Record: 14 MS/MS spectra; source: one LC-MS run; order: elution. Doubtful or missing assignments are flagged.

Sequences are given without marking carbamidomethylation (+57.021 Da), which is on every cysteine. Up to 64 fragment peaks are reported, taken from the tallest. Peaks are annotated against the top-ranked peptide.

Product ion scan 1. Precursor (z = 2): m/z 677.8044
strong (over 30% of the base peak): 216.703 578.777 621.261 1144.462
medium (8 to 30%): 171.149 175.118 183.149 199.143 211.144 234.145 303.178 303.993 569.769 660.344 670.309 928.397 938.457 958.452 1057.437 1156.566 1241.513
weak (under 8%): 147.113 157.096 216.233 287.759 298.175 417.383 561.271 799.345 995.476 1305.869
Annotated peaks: y1 at 147.113 | y2 at 234.145 | y6 at 670.309 | y7 at 799.345 | y8 at 928.397 | y9 at 1057.437 | y10 at 1144.462 | y11 at 1241.513 | y11^2 at 621.261 | b2 at 211.144 | b3 at 298.175 | a2 at 183.149
Best match: LPSEEEGESYSK, probability 99%
Calculated mass: 1353.5936 Da
Observed mass: 1353.594 Da
Peptide ends: one end was not made by the enzyme

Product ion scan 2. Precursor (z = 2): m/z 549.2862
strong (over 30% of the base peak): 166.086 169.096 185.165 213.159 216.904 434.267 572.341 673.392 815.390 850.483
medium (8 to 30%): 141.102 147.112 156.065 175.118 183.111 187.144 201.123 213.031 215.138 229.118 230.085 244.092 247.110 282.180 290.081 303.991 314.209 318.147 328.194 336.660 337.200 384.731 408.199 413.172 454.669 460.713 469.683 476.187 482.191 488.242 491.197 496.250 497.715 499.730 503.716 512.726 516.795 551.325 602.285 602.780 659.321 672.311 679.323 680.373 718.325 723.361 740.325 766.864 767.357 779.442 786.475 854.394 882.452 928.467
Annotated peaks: y1 at 175.118 | y4 at 488.242 | y6 at 718.325 | y7 at 815.390 | y7^2 at 408.199 | y8 at 928.467 | b2 at 169.096 | b3 at 282.180 | a2 at 141.102
Best match: APLPTEPESR at M+1, probability 98%
Calculated mass: 1095.5560 Da
Observed mass: 1096.558 Da (M+1 peak)

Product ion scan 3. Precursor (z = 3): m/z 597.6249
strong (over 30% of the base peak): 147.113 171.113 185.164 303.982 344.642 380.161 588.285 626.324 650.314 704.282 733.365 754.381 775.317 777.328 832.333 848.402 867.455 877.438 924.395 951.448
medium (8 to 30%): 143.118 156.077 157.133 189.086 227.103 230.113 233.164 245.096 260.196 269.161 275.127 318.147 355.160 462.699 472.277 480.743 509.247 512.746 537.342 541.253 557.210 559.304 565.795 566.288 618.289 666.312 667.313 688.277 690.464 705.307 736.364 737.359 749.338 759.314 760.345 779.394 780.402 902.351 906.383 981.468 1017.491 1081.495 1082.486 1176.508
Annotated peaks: y1 at 156.077 | y2 at 269.161 | y5 at 626.324 | y6 at 754.381 | y7 at 867.455 | b2 at 275.127 | b8 at 777.328 | b9 at 924.395 | b9^2 at 462.699 | y6-H2O at 736.364 | y6-NH3 at 737.359 | b7-H2O at 688.277 | b7-H2O^2 at 344.642 | b8-H2O at 759.314 | b8-H2O^2 at 380.161 | b9-H2O at 906.383 | int AGT at 230.113
Best match: HHSDAGTAFIQTQQLH, probability 90%
Calculated mass: 1789.8496 Da
Observed mass: 1789.853 Da
Peptide ends: one end was not made by the enzyme

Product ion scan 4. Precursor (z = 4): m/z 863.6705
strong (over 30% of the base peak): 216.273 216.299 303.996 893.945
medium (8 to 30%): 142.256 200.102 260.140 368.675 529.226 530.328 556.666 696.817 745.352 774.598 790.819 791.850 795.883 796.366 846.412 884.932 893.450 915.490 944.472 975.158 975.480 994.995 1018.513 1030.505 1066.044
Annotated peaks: y13^2 at 696.817 | y14^2 at 745.352 | y15^2 at 795.883 | y17^2 at 893.945 | y18^2 at 944.472 | y19^2 at 994.995 | y20^2 at 1030.505 | y21^2 at 1066.044 | y29^3 at 975.158 | b2 at 200.102 | b5 at 529.226 | y17-H2O^2 at 884.932
Best match: AQEEAPQQPEAAAAATTPVTPVGHGHLEAN[Deamidated]SNEK, probability 45%; or AQEEAPQQPEAAAAATTPVTPVGHGHLEANSN[Deamidated]EK, probability 30%
Observed mass: 3450.653 Da

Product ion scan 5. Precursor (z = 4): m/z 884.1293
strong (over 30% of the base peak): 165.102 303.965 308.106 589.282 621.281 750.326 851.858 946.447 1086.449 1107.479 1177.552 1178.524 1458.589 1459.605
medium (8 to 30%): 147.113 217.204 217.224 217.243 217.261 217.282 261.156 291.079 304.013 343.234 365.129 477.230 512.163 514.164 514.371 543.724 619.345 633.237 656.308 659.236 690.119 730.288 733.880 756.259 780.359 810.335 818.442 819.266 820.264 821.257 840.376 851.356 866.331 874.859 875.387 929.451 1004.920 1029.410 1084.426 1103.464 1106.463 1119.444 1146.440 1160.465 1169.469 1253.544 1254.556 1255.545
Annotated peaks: y1 at 147.113 | y3 at 343.234 | y5 at 619.345 | y7 at 818.442 | y10 at 1177.552 | y10^2 at 589.282 | b10 at 1029.410 | b11 at 1086.449 | b11^2 at 543.724 | b21^2 at 1084.426 | b22-NH3^2 at 1119.444 | b23-H2O^2 at 1169.469
Best match: RGPSQDDESGGLEDSPDHGACSTPDM[Oxidation]AQFEPVK at M+1, probability 80%; or RGPSQDDESGGLEDSPDHGACSTP[Oxidation]DMAQFEPVK at M+1, probability 10%
Observed mass: 3532.488 Da (M+1 peak)

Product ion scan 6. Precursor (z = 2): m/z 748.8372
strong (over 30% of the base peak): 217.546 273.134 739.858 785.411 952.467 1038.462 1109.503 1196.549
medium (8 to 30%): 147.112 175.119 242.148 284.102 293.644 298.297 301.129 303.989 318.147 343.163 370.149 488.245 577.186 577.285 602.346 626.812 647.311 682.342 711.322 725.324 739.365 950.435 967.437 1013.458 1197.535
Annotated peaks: y1 at 147.112 | y6 at 725.324 | y9 at 967.437 | y10 at 1038.462 | y11 at 1109.503 | y12 at 1196.549 | b2 at 301.129 | b2-NH3 at 284.102 | b3-H2O at 370.149 | a2 at 273.134
Best match: NWSAAGNAFCQ[Deamidated]AAK, probability 45%; or NWSAAGN[Deamidated]AFCQAAK, probability 35%
Observed mass: 1495.660 Da

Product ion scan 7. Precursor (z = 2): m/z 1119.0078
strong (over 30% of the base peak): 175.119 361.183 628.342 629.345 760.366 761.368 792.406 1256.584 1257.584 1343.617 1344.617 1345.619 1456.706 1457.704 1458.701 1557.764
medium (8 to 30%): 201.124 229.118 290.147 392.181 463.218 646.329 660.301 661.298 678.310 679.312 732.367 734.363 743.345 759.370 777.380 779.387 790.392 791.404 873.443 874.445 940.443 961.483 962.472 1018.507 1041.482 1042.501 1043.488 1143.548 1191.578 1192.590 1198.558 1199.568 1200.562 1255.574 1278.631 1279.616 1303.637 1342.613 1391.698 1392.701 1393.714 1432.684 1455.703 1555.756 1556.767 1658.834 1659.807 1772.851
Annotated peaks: y7 at 790.392 | y9 at 1018.507 | y12 at 1303.637 | y13 at 1432.684
Best match: SSDSEQGLEDAVEVSDEALQK at M+1, probability 55%
Observed mass: 2236.001 Da (M+1 peak)

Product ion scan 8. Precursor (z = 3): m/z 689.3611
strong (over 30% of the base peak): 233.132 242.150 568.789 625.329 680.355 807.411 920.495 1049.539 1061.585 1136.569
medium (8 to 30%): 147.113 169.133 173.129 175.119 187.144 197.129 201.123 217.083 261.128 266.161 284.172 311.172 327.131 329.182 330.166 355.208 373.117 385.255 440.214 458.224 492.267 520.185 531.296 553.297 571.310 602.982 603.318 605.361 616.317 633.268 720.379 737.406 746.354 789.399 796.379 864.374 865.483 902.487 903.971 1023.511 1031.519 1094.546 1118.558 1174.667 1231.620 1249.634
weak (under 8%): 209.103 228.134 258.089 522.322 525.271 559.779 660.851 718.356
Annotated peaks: none
Best match: no reliable match
Observed mass: 2065.061 Da

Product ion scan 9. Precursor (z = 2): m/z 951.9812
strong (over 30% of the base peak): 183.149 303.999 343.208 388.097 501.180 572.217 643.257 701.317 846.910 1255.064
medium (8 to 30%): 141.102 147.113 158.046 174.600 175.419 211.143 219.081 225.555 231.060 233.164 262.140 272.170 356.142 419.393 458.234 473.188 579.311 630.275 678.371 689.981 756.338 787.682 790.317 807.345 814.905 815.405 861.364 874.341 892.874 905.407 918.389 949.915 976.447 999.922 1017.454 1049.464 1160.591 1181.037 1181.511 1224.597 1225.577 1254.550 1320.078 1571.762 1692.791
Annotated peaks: y1 at 147.113 | y2 at 262.140 | y5 at 579.311 | y6 at 678.371 | y11 at 1224.597 | y15 at 1692.791 | y15^2 at 846.910 | b2 at 211.143 | b11 at 1225.577 | y11-CH4SO at 1160.591 | a2 at 183.149
Best match: PIPEELGM[Oxidation]VQDVAFVDK, probability 75%
Observed mass: 1901.948 Da

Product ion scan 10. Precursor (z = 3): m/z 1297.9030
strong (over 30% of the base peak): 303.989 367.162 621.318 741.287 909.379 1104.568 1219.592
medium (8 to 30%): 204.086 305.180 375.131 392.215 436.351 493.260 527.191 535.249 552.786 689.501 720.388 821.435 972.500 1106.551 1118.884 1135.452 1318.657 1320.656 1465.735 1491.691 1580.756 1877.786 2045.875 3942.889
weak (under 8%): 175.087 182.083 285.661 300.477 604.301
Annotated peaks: y3 at 305.180 | y4 at 392.215 | y5 at 493.260 | y6 at 621.318 | y7 at 720.388 | y8 at 821.435 | y10 at 1104.568 | y10^2 at 552.786 | y11 at 1219.592 | y12 at 1318.657 | y13 at 1465.735 | y14 at 1580.756 | b3 at 375.131 | b7 at 741.287 | b9 at 909.379 | int PPGD at 367.162 | int PPGDPA at 535.249
Best match: VDCPPGDPAPESGEGLDATEADEDFVDPWTVQTSSAK at M+2, probability 90%
Calculated mass: 3888.6796 Da
Observed mass: 3890.687 Da (M+2 peak)

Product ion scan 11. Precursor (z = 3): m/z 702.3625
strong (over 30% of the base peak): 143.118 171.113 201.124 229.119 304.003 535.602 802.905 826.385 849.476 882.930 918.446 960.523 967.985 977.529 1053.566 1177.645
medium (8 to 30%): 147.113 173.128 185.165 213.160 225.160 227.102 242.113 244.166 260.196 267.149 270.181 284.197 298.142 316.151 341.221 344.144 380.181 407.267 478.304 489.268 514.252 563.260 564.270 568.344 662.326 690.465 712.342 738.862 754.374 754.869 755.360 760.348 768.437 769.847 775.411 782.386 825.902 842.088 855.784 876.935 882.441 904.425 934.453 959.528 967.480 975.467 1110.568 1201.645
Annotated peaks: y1 at 147.113 | y13^2 at 769.847 | y14^2 at 826.385 | y15^2 at 882.930 | y16^2 at 918.446 | y17^2 at 967.985 | b2 at 171.113 | b3 at 270.181 | b4 at 341.221 | a2 at 143.118 | int VAL at 284.197
Best match: AVVALIDVFHQ[Deamidated]YSGREGDK, probability 75%
Observed mass: 2104.066 Da

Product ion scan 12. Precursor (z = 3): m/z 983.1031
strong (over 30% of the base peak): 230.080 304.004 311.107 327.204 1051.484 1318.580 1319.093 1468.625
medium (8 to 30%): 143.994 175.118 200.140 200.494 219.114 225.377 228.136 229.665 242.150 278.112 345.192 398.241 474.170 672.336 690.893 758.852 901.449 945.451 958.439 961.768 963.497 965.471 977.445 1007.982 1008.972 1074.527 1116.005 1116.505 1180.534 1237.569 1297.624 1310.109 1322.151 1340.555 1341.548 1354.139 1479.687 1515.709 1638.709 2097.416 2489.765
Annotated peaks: y1 at 175.118 | y8 at 963.497 | y11^2 at 672.336 | y13 at 1515.709 | y16^2 at 958.439 | y17^2 at 1007.982 | y18^2 at 1051.484 | y19^2 at 1116.005 | y22^2 at 1318.580 | b2 at 311.107 | b3 at 474.170 | y9-H2O at 1074.527 | y19^2 M+1 at 1116.505
Best match: YM[Oxidation]YNQESVDWVGDHNEPLTGFSWR at M+1, probability 65%; or YM[Oxidation]YNQ[Deamidated]ESVDWVGDHNEPLTGFSWR, probability 20%
Observed mass: 2946.287 Da (M+1 peak)

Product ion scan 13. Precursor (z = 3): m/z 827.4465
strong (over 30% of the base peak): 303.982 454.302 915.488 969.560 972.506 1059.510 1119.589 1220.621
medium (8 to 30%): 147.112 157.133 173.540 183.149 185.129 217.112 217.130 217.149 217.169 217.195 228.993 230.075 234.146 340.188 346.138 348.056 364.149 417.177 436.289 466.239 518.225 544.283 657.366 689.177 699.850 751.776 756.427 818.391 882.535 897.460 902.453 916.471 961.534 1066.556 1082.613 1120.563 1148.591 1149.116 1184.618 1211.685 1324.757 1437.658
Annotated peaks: y1 at 147.112 | y4 at 454.302 | y8 at 882.535 | y9 at 969.560 | y11 at 1211.685 | y12 at 1324.757 | y17^2 at 961.534 | y21^2 at 1148.591 | b2 at 185.129 | b10 at 1059.510 | b13^2 at 699.850 | y4-H2O at 436.289 | a2 at 157.133 | int EPL at 340.188
Best match: LAGSTESRQEPLELSSDLLPPIK, probability 90%
Calculated mass: 2479.3170 Da
Observed mass: 2479.318 Da
Peptide ends: one end was not made by the enzyme

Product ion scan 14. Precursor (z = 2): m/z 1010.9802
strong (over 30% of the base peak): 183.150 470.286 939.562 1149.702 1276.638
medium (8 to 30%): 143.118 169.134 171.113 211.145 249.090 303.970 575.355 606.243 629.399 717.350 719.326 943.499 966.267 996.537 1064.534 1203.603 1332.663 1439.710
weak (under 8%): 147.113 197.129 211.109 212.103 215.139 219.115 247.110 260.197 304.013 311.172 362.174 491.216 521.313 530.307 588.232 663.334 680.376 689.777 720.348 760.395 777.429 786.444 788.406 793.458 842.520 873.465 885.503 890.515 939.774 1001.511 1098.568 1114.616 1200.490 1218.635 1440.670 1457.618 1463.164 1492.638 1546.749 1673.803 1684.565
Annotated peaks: y6 at 788.406 | y8 at 1064.534 | y10 at 1276.638 | y11 at 1439.710 | y11^2 at 720.348 | y13 at 1673.803 | b2 at 247.110 | a2 at 219.115
Best match: M[Oxidation]VTSFYPDYIAVEWQR, probability 40%
Observed mass: 2019.946 Da

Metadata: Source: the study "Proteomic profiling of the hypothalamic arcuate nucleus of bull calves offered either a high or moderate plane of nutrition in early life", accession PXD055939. Sample: Bos taurus. Tissue homogenised with beads, protein extracted and digested with the PreOmics iST kit; peptides in 3% acetonitrile/0.1% formic acid analysed by label-free nanoLC-MS/MS on an M-Class UPLC coupled to a Q Exactive HF-X; MaxQuant/Andromeda search. Experimental condition: material: hypothalamic arcuate nucleus. Enzymatic digestion was performed using trypsin. Acquired with HCD fragmentation.